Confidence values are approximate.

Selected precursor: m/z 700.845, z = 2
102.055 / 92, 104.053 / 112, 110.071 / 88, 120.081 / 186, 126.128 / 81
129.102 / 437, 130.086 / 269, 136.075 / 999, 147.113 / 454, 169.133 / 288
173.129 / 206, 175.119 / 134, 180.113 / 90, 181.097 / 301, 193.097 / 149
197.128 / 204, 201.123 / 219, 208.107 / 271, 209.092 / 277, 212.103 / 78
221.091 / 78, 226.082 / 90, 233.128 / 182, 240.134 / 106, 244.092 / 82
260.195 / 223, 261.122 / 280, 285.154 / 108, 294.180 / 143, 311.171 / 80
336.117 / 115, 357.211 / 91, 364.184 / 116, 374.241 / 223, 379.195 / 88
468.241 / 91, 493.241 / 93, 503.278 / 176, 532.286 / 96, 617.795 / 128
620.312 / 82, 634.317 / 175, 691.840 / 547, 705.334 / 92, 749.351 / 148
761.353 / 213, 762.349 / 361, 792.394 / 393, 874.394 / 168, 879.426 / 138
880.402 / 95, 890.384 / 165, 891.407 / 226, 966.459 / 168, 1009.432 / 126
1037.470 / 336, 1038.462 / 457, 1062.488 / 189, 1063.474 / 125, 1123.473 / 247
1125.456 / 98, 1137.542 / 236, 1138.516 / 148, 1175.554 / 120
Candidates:
1. QPIGNQEMENLK, near certain, 99%
Mods: none | Calculated monoisotopic mass: 1399.6766 Da | Share of listed intensity explained: 40% | Cleavages seen: 8 of 11 | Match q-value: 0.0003 | Neutral mass: 1399.675 Da | Order not fixed by the main ion series: Q1-P2, G4-N5, Q6-E7
Assigned peaks:
102.055 / 92 "E immonium", 104.053 / 112 "M immonium", 110.071 / 88 "unassigned", 120.081 / 186 "unassigned", 126.128 / 81 "unassigned"
129.102 / 437 "y1-H2O+", 130.086 / 269 "y1-NH3+", 136.075 / 999 "unassigned", 147.113 / 454 "y1+", 169.133 / 288 "unassigned"
173.129 / 206 "unassigned", 175.119 / 134 "unassigned", 180.113 / 90 "unassigned", 181.097 / 301 "unassigned", 193.097 / 149 "unassigned"
197.128 / 204 "unassigned", 201.123 / 219 "unassigned", 208.107 / 271 "b2-H2O+", 209.092 / 277 "b2-NH3+", 212.103 / 78 "unassigned"
221.091 / 78 "unassigned", 226.082 / 90 "unassigned", 233.128 / 182 "unassigned", 240.134 / 106 "unassigned", 244.092 / 82 "unassigned"
260.195 / 223 "y2+", 261.122 / 280 "unassigned", 285.154 / 108 "int IGN", 294.180 / 143 "unassigned", 311.171 / 80 "unassigned"
336.117 / 115 "unassigned", 357.211 / 91 "y3-NH3+", 364.184 / 116 "unassigned", 374.241 / 223 "y3+", 379.195 / 88 "b4-NH3+"
468.241 / 91 "unassigned", 493.241 / 93 "b5-NH3+", 503.278 / 176 "y4+", 532.286 / 96 "unassigned", 617.795 / 128 "unassigned"
620.312 / 82 "b6-H2O+", 634.317 / 175 "y5+", 691.840 / 547 "precursor-H2O++", 705.334 / 92 "unassigned", 749.351 / 148 "b7-H2O+"
761.353 / 213 "unassigned", 762.349 / 361 "unassigned", 792.394 / 393 "unassigned", 874.394 / 168 "y7-NH3+", 879.426 / 138 "unassigned"
880.402 / 95 "b8-H2O+", 890.384 / 165 "unassigned", 891.407 / 226 "y7+", 966.459 / 168 "unassigned", 1009.432 / 126 "b9-H2O+"
1037.470 / 336 "unassigned", 1038.462 / 457 "unassigned", 1062.488 / 189 "y9+", 1063.474 / 125 "unassigned", 1123.473 / 247 "b10-H2O+"
1125.456 / 98 "unassigned", 1137.542 / 236 "unassigned", 1138.516 / 148 "unassigned", 1175.554 / 120 "y10+"

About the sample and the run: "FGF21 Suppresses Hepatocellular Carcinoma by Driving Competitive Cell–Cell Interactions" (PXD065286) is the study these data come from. organism=Canis lupus familiaris. The study asks how oncogenic hepatocytes trigger cell competition through FGF21, and whether S-nitrosylation of ASK1 drives this. This proteomics run maps S-nitrosylated cysteines on FLAG-tagged canine ASK1 from MDCK cells after tetracycline-induced Scrib knockdown. The sample: strain: MDCK; material: cells; genotype: FLAG-tagged ASK1 stable expression with tetracycline-inducible Scrib shRNA; extract: biotin switch, anti-FLAG immunoprecipitation of ASK1, trypsin digest. enzyme=trypsin. Measured on Q Exactive.